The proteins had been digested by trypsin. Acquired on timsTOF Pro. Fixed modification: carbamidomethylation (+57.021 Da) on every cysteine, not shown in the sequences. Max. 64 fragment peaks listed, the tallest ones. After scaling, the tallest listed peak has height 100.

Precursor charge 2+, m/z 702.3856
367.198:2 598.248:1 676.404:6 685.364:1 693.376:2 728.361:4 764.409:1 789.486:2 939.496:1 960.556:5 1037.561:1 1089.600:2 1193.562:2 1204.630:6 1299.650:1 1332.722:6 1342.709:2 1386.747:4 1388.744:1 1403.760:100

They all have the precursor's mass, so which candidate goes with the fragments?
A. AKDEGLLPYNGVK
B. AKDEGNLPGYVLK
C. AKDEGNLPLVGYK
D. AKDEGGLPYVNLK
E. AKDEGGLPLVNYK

C fits best.

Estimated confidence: 0.99
What each peak is: 367.20 y3, 598.25 b6-NH3, 676.40 y6, 693.38 precursor-H2O^2, 728.36 b7, 789.49 y7, 960.56 y9, 1037.56 b10, 1089.60 y10, 1204.63 y11, 1332.72 y12, 1403.76 precursor